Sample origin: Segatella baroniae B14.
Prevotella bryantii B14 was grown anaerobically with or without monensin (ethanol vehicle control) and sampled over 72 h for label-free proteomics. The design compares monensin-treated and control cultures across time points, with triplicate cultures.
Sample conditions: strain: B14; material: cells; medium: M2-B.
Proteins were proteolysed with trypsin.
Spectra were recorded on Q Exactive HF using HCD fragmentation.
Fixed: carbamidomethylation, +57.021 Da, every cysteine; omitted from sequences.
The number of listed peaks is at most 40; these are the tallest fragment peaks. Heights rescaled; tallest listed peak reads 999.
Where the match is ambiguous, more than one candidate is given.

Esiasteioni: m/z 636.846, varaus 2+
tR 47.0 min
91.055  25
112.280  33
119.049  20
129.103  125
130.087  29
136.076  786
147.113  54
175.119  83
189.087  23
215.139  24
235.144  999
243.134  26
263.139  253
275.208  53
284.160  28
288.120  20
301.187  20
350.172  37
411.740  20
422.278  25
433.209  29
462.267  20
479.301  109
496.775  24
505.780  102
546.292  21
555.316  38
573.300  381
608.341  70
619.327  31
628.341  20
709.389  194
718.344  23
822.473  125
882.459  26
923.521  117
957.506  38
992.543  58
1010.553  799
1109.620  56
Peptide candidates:
* YVSTLTEGFKK (confidence 99%)
Molecular formula: C59H93N13O18
Monoisotopic mass: 1271.6762 Da
Matched intensity: 85%
Backbone bonds with an ion: 10 of 10
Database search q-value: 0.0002
From protein: Putative tetratricopeptide repeat domain protein (PBR_1997, D8DWG4)
Organism: Segatella baroniae
Residues the ladder does not order: none
Peak identities:
* 129.103 = y1-H2O
* 130.087 = y1-NH3
* 136.076 = Imm-Y
* 147.113 = y1
* 189.087 = internal ST
* 215.139 = internal TL
* 235.144 = a2
* 263.139 = b2
* 275.208 = y2
* 288.120 = internal TEG
* 350.172 = b3
* 411.740 = y7++
* 422.278 = y3
* 433.209 = b4-H2O
* 462.267 = y8++
* 479.301 = y4
* 496.775 = y9-H2O++
* 505.780 = y9++
* 546.292 = b5-H2O
* 555.316 = y10++
* 608.341 = y5
* 709.389 = y6
* 822.473 = y7
* 923.521 = y8
* 992.543 = y9-H2O
* 1010.553 = y9
* 1109.620 = y10